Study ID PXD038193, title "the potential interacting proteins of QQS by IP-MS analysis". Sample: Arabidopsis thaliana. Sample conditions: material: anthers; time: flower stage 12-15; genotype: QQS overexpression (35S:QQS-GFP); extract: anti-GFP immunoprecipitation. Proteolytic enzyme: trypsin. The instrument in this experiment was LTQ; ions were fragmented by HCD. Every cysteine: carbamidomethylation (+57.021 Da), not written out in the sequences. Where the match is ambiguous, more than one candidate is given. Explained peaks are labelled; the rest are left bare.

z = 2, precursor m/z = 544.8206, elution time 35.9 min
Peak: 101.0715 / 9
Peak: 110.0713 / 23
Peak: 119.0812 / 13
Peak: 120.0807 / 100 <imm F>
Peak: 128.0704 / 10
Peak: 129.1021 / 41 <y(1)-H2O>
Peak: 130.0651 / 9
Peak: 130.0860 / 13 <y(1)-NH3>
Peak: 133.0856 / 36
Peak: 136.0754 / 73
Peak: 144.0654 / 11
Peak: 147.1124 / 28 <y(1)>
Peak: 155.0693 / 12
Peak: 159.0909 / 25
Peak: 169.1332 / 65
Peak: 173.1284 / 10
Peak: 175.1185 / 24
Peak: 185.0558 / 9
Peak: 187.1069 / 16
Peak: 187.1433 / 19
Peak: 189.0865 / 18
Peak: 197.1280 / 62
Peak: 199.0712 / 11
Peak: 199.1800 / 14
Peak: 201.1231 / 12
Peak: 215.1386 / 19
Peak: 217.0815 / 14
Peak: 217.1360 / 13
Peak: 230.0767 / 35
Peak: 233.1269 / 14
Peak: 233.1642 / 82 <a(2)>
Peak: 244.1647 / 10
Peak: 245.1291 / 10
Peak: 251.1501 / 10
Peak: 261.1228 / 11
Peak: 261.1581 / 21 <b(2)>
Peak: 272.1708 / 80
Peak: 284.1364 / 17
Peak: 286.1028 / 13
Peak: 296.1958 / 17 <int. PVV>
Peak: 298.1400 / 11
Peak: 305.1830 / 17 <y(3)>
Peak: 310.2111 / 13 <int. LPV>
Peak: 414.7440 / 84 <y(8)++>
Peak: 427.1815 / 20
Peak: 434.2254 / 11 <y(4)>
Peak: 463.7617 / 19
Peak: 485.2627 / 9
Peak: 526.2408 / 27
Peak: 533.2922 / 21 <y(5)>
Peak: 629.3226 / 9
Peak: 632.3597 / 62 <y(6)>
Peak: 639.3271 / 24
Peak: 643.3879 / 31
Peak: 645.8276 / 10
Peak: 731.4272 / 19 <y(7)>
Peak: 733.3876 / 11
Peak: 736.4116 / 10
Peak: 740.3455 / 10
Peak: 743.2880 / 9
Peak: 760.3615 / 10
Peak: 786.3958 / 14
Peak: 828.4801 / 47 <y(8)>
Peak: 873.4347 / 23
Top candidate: FLPVVVEASK
P(correct): 99%
Alternative assignments: none found
Modifications: none | Molecular formula: C52H85N11O14 | Theoretical neutral mass: 1087.6277 Da | Mass error: -1.0 ppm | Cleavages seen: 7 of 9 | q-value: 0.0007 | Organism: Arabidopsis thaliana | Stretches of unproven order: F1-L2, A8-S9